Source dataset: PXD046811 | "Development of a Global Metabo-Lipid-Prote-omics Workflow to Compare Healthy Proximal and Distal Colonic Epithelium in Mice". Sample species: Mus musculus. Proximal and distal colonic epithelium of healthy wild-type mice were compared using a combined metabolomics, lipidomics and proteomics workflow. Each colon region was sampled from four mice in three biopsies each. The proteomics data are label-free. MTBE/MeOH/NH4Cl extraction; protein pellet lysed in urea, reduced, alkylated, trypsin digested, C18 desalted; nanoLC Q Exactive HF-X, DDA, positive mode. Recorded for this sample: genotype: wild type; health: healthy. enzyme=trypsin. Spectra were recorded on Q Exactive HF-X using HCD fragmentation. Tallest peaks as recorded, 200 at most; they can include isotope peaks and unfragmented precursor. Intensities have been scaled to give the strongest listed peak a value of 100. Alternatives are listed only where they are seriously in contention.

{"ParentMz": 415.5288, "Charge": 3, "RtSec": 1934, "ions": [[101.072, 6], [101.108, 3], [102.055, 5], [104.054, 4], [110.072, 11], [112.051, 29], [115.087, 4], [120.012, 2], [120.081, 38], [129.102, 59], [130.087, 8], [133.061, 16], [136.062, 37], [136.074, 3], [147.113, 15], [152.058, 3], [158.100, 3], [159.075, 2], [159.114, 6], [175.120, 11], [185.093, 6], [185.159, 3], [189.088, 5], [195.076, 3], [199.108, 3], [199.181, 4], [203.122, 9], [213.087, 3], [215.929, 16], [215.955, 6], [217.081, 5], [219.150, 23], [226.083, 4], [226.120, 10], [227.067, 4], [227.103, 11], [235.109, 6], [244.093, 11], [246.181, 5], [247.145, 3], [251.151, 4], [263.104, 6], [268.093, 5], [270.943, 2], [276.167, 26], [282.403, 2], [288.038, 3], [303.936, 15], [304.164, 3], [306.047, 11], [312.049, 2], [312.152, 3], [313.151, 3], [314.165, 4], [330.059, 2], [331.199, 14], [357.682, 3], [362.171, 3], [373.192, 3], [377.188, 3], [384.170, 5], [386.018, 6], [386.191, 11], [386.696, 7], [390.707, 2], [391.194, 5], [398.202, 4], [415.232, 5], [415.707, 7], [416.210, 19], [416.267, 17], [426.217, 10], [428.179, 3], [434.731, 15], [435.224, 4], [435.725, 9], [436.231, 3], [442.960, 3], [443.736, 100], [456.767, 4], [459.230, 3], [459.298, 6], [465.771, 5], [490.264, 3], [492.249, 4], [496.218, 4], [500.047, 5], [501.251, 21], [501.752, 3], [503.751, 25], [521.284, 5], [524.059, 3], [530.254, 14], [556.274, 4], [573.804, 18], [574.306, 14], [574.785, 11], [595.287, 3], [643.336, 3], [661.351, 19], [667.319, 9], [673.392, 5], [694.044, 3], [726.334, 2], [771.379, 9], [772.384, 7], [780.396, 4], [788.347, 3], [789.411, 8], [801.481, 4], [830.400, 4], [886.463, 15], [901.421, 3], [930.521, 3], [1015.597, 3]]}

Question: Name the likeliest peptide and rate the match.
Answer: DQMVGSHVDTR
Confidence in the match: 0.99

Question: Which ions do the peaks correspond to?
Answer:
- imm(Q), 101.072
- imm(M), 104.054
- imm(H), 110.072
- y1, 175.120
- b2-H2O, 226.083
- b2-NH3, 227.067
- b2, 244.093
- y2, 276.167
- y5++, 314.165
- y6++, 357.682
- y7-H2O++, 377.188
- y7++, 386.191
- y7++ isotope, 386.696
- y3, 391.194
- y8++, 435.725
- y8++ isotope, 436.231
- y4, 490.264
- y9++, 501.251
- y9++ isotope, 501.752
- y10-H2O++, 556.274
- y7, 771.379
- y7 isotope, 772.384

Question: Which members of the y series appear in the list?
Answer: y1, y2, y3, y4, y5, y6, y7, y8 and y9.

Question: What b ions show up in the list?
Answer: b2.

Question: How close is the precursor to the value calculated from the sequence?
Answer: Theoretical m/z = 415.5278, thus error = +2.4 ppm.